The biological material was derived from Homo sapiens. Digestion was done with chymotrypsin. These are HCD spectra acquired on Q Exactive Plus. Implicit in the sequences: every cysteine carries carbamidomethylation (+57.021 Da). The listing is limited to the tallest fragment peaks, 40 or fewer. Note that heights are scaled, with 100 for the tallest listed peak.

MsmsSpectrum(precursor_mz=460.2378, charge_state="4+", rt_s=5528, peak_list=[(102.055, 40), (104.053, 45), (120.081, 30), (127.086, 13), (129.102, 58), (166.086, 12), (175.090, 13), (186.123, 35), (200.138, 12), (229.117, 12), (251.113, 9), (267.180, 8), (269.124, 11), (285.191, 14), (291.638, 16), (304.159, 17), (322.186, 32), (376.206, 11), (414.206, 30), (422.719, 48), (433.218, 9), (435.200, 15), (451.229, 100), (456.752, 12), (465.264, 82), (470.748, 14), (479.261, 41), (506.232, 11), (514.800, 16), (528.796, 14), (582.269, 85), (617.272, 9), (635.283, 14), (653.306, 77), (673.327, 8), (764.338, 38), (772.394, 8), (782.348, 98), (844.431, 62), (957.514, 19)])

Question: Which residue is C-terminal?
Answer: The residue is phenylalanine (F).

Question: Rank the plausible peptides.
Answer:
  GKVKEGMNIVEAMERF (firm)

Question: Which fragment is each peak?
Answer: immonium E = 102.055, immonium M = 104.053, immonium F = 120.081, y1 = 166.086, b2 = 186.123, int(VE) = 229.117, b3-H2O = 267.180, b3 = 285.191, y4^2 = 291.638, y2 = 322.186, b8-NH3^2 = 414.206, b8^2 = 422.719, y3-H2O = 433.218, y3 = 451.229, b9-NH3^2 = 470.748, b9^2 = 479.261, b10^2 = 528.796, y4 = 582.269, y5 = 653.306, y6-H2O = 764.338, y6 = 782.348, b8 = 844.431, b9 = 957.514

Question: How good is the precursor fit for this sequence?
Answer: With a calculated m/z of 460.2379, the error comes to -0.3 ppm.

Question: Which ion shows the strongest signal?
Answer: The peak at m/z 451.229 comes from y3, that is, the last 3 residues (ERF), charge 1+.

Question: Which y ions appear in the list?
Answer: y1, y2, y3, y4, y5 and y6.